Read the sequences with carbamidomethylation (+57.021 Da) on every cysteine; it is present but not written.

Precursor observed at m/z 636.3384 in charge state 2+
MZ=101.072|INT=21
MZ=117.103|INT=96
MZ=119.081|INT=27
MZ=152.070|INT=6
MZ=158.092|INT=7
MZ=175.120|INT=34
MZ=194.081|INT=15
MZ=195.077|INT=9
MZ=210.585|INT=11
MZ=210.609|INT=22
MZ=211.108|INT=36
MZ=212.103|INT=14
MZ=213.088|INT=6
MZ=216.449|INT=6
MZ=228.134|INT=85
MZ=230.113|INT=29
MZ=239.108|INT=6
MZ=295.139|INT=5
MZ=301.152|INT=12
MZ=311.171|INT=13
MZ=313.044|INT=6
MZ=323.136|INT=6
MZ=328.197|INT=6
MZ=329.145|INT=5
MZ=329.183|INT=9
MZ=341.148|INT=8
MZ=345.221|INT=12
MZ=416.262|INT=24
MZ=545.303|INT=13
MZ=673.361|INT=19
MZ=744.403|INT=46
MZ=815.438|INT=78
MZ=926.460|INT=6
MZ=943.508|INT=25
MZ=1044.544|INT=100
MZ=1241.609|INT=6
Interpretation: VQTQAAQEAGIR (0.99)
Mods: none | Formula: C52H90N18O19 | Monoisotopic mass: 1270.6630 Da | Explained intensity: 72% | Backbone bonds with an ion: 9 of 11 | Neutral mass: 1270.662 Da | Residues whose order the peaks leave open: V1-Q2, G10-I11
Peak annotations: {"101.072": "immonium Q", "158.092": "y1-NH3", "175.120": "y1", "211.108": "b2-NH3", "212.103": "QT-H2O internal", "228.134": "b2", "230.113": "QT internal", "301.152": "TQA internal", "311.171": "b3-H2O", "328.197": "y3-NH3", "329.145": "AQE internal", "329.183": "b3", "345.221": "y3", "416.262": "y4", "545.303": "y5", "673.361": "y6", "744.403": "y7", "815.438": "y8", "926.460": "y9-NH3", "943.508": "y9", "1044.544": "y10"}

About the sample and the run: The sample under study is from Cupriavidus necator H16. Recorded for this sample: strain: Re2058/pCB113 (derived from H16); material: promoter pull-down eluate from crude protein extract; medium: mineral salts medium with canola oil and urea; treatment: promoter DNA pull-down. Proteolytic enzyme: trypsin. Mass spectrometer: Q Exactive HF. Charge deconvolution was applied to those fragments whose charge was readable.